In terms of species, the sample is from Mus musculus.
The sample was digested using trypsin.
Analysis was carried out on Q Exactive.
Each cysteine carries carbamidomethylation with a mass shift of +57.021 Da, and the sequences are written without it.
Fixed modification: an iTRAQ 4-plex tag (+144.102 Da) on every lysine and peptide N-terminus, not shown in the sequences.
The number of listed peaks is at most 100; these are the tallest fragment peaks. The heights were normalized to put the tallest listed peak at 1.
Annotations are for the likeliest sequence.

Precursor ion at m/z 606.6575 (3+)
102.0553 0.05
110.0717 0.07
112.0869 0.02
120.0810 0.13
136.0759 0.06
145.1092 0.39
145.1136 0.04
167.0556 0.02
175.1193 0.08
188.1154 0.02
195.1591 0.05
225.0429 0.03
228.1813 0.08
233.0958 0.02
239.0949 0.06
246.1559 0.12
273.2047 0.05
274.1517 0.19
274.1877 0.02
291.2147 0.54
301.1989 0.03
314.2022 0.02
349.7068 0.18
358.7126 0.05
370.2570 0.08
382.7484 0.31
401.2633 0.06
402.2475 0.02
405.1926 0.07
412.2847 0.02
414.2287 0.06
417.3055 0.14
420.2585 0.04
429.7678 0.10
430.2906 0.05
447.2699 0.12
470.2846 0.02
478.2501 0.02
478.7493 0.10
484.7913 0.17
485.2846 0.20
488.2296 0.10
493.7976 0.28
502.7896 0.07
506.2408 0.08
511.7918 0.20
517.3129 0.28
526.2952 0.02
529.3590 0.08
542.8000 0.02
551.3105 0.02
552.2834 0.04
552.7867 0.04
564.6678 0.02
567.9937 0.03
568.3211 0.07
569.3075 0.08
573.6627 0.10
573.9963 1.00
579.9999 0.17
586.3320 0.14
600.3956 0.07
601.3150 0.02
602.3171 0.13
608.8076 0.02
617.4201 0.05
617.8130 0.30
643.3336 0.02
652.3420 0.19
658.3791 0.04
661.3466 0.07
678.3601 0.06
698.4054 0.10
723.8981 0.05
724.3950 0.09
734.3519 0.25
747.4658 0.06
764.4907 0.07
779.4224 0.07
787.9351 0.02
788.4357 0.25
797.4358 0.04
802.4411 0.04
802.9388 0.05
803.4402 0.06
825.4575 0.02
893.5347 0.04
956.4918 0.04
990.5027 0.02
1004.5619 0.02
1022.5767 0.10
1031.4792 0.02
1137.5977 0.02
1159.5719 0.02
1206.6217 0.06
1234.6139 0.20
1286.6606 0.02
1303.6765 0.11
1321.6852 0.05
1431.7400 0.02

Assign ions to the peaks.
291.2147 [y1 +K], 617.4201 [y4 +AVR], 764.4907 [y5 +F], 382.7484 [y5(2+)], 893.5347 [y6 +E], 447.2699 [y6(2+)], 1022.5767 [y7 +E], 511.7918 [y7(2+)], 1137.5977 [y8 +D], 569.3075 [y8(2+)], 417.3055 [b1 +K], 273.2047 [y1-18], 274.1877 [y1-17], 430.2906 [y2-17], 529.3590 [y3-17], 600.3956 [y4-17], 747.4658 [y5-17], 1004.5619 [y7-18], 502.7896 [y7-18(2+)], 1206.6217 [y9-98], 1303.6765 [y10-98], 652.3420 [y10-98(2+)], 698.4054 [b4-98], 349.7068 [b4-98(2+)], 414.2287 [b5-98(2+)], 956.4918 [b6-98], 478.7493 [b6-98(2+)], 552.2834 [b7-98(2+)], 573.9963 [precursor-98(3+)], 102.0553 [Imm-E], 112.0869 [Imm-R-17], 120.0810 [Imm-F], 145.1092 [tag ion], 552.7867 [b7-98(2+) M+1]

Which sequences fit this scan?
KPS[Phospho]DEEFAVRK, confident, 99%

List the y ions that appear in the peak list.
y1, y4, y5, y6, y7 and y8.

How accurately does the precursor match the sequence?
The mass error is +3.1 ppm, as the calculated m/z is 606.6556.

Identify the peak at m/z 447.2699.
That peak, m/z 447.2699, is y6(2+): the last 6 residues (EFAVRK), charge 2+.

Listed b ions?
b1.